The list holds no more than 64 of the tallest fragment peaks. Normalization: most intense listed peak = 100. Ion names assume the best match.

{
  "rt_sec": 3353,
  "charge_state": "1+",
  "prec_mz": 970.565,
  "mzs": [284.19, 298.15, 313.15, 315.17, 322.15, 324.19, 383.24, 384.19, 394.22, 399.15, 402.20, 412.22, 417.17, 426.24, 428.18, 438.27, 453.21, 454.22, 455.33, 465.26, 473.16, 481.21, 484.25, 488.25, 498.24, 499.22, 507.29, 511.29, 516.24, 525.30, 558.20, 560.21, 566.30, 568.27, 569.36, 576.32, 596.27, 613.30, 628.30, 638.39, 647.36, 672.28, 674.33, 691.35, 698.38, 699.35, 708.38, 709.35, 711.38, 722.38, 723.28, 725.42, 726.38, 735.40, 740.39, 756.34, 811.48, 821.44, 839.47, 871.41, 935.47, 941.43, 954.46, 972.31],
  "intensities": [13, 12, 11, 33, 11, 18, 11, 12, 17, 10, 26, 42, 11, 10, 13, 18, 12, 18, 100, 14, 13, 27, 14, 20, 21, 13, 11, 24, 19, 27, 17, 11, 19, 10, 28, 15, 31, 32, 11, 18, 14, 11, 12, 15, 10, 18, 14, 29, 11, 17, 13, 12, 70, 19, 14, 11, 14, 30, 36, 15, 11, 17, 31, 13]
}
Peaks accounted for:
| m/z | ion |
|---|---|
| 455.33 | y4 |
| 726.38 | b7 |
| 412.22 | SNPL internal |
| 839.47 | b8 |
| 315.17 | b3 |
| 613.30 | b6 |
| 596.27 | b6-NH3 |
| 821.44 | b8-H2O |
| 709.35 | b7-NH3 |
| 569.36 | y5 |
| 402.20 | b4 |
| 498.24 | b5-H2O |
| 488.25 | a5 |
| 516.24 | b5 |
| 438.27 | NPLL internal |
| 638.39 | y6-H2O |
| 708.38 | b7-H2O |
| 811.48 | a8 |
| 499.22 | b5-NH3 |
| 384.19 | b4-H2O |
| 698.38 | a7 |
First choice: SQVSNPLLI
How sure: very strong
PTMs: none; Calculated monoisotopic mass: 969.5495 Da; Share of listed intensity explained: 49%; Bond coverage: 6 of 8; Protein: Transmembrane and coiled-coil domain-containing protein 6 (TMCO6, Q96DC7); Position in protein: 269-277; Neutral mass: 969.558 Da

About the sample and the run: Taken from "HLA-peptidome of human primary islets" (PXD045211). The analysed material came from Homo sapiens. Sample conditions: material: pancreatic islets; clinical group: non-diabetic donor; treatment: none (untreated); extract: HLA class I-bound peptides (W6/32 immunoprecipitation). A protease was not used on the sample before the peptides were measured. The experiment used timsTOF SCP as its mass spectrometer.